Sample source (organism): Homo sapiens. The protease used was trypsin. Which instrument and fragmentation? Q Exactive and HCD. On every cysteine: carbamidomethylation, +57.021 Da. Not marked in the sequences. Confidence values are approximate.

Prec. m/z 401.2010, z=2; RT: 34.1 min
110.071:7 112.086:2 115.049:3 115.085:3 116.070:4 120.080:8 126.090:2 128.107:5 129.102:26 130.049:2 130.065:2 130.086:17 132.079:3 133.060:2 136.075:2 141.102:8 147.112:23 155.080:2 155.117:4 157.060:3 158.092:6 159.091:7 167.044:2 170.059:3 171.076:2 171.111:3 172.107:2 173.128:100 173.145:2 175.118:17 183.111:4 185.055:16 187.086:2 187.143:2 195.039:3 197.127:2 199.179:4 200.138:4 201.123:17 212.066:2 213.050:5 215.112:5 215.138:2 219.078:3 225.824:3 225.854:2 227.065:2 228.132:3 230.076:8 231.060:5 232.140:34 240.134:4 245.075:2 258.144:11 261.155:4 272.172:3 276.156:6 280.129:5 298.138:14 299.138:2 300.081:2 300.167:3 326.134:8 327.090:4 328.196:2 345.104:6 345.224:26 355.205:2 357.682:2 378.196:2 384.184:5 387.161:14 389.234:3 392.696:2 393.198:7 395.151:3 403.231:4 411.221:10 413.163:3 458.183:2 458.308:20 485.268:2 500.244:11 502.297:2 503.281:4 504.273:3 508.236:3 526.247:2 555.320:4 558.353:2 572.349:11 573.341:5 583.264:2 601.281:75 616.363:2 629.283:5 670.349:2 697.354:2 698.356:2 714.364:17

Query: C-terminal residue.
K (lysine).

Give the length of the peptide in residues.
A total of 7 residues.

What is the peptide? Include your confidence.
SLN[Ammonia-loss]DLEK
Confidence in the match: probable, 90%
Close rivals: nothing close

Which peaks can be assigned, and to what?
129.102: y1-H2O | 130.086: y1-NH3 | 147.112: y1 | 173.128: a2 | 183.111: b2-H2O | 185.055: N[Ammonia-loss]D-CO internal | 201.123: b2 | 213.050: N[Ammonia-loss]D internal | 258.144: y2-H2O | 276.156: y2 | 280.129: b3-H2O | 298.138: b3 | 326.134: LN[Ammonia-loss]D internal | 357.682: y6++ | 389.234: y3 | 392.696: precursor-NH3++ | 395.151: b4-H2O | 413.163: b4 | 504.273: y4 | 508.236: b5-H2O | 526.247: b5 | 583.264: y5-H2O | 601.281: y5 | 714.364: y6

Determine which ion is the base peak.
m/z: 173.128 | Ion: a2 | Description: the first 2 residues (SL), charge 1+, minus CO